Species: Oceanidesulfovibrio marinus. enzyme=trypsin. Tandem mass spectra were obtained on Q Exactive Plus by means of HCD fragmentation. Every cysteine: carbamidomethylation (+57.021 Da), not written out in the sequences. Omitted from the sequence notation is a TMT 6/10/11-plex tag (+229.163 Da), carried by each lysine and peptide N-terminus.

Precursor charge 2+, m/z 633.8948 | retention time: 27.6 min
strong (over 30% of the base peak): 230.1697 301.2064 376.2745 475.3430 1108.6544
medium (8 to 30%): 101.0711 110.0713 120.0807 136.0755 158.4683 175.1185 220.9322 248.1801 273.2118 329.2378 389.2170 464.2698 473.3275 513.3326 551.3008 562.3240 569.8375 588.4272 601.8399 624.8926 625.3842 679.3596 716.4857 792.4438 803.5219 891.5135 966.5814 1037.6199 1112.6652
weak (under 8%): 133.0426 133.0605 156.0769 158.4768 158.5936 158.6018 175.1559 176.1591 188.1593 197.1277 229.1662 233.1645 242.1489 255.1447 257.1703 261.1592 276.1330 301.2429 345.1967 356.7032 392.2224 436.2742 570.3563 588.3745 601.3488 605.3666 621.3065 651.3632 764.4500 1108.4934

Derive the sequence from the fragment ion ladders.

Precursor neutral mass is 1265.775 Da (m/z 633.8948, charge state 2+).

Take water plus a proton (19.018) as the start and read the y series from the C-terminus:
y1 376.2745: +357.2567 = K(+229.16)
y2 475.3430: +99.0685 = V
y3 588.4272: +113.0842 = L/I
y4 716.4857: +128.0585 = Q
y5 803.5219: +87.0362 = S
y6 966.5814: +163.0595 = Y
Subtract the last y ion from the whole peptide (MH+): 300.20 = A with the terminal +229.16

b ladder, read from the N-terminal end, beginning with a proton (1.007):
b1 301.2064: +300.1991 = A with the terminal +229.16
b2 464.2698: +163.0634 = Y
b3 551.3008: +87.0310 = S
b4 679.3596: +128.0588 = Q
b5 792.4438: +113.0842 = L/I
b6 891.5135: +99.0697 = V
Delta mass, final b ion to full peptide (MH+ minus water): 357.26 = K(+229.16)

AYSQIVK matches; calculated mass 1265.775 Da. Caveat: nothing in these steps tells L from I.

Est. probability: 99%
Fragment annotation: 101.0711 = immonium Q; 136.0755 = immonium Y; 230.1697 = cleaved tag; 242.1489 = int QI; 273.2118 = a1; 301.2064 = b1; 376.2745 = y1; 436.2742 = a2; 464.2698 = b2; 475.3430 = y2; 551.3008 = b3; 588.4272 = y3; 624.8926 = prec-H2O++; 625.3842 = prec-NH3++; 651.3632 = a4; 679.3596 = b4; 716.4857 = y4; 764.4500 = a5; 792.4438 = b5; 803.5219 = y5; 891.5135 = b6; 966.5814 = y6